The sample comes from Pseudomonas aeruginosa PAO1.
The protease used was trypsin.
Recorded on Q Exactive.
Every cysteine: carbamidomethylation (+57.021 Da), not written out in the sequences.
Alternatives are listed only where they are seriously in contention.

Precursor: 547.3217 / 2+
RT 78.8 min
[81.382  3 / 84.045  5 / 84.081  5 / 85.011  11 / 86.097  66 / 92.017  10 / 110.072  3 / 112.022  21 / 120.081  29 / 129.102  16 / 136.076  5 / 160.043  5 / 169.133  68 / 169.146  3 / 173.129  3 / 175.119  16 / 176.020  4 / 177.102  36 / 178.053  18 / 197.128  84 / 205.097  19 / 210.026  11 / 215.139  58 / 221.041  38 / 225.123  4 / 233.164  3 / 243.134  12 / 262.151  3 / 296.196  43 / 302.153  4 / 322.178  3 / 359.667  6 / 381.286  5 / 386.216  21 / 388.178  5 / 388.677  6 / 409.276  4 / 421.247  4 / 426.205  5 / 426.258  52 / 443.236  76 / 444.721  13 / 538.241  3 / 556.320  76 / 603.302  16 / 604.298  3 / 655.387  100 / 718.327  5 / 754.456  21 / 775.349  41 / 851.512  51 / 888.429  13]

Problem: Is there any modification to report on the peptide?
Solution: No reportable modification.

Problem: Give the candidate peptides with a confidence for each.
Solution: EIPVVIGPGGR (confidence 99%)

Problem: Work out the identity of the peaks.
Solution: 84.045 = immonium E-H2O, 86.097 = immonium L/I, 169.133 = int. PV-CO, 175.119 = y1, 197.128 = int. PV, 215.139 = a2, 225.123 = b2-H2O, 243.134 = b2, 296.196 = int. PVV, 322.178 = b3-H2O, 386.216 = y4, 421.247 = b4-H2O, 426.205 = y5-NH3, 426.258 = y9(2+), 443.236 = y5, 556.320 = y6, 655.387 = y7, 754.456 = y8, 851.512 = y9

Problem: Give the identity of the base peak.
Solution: m/z 655.387 is identified as y7, representing the last 7 residues (VIGPGGR), charge 1+.

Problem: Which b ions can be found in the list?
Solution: b2.

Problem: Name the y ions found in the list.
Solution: y1, y4, y5, y6, y7, y8 and y9.